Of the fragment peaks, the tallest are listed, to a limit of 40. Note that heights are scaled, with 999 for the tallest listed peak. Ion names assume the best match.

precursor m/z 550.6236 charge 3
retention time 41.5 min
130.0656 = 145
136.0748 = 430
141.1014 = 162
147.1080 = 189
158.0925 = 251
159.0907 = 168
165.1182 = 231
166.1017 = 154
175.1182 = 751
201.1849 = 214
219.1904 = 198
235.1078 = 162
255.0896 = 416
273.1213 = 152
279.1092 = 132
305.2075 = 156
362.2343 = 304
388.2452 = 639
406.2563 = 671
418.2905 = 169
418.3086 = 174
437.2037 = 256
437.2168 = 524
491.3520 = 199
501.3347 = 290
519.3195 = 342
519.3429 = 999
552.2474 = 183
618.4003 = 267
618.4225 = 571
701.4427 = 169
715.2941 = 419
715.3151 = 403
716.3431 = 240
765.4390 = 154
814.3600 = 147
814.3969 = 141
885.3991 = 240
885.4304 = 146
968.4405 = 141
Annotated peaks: 136.0748 is Y immonium; 158.0925 is y1-NH3; 175.1182 is y1; 273.1213 is y2-NH3; 406.2563 is b1; 437.2168 is y3; 491.3520 is a2; 501.3347 is b2-H2O; 519.3429 is b2; 552.2474 is y4; 618.4225 is b3; 701.4427 is b4-CH4SO; 715.2941 is y5; 765.4390 is b4; 814.3600 is y6; 885.3991 is y7; 968.4405 is y8-CH4SO
Best hit: (+304.21)-TLVM(+15.99)AVYDFDR (near certain, 99%)
Modifications: an iTRAQ 8-plex tag on the N-terminus and oxidation on M4 | Calculated mass: 1648.8437 Da | Mass error: +3.2 ppm | Measured neutral mass: 1648.849 Da

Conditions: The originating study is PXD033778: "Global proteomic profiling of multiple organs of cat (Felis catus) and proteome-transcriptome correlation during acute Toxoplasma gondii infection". Source organism: Felis catus. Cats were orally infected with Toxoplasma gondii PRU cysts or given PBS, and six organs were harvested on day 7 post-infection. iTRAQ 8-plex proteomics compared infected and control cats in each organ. Recorded for this sample: time: 7 days post-infection. Proteins were proteolysed with trypsin. The instrument was TripleTOF 5600.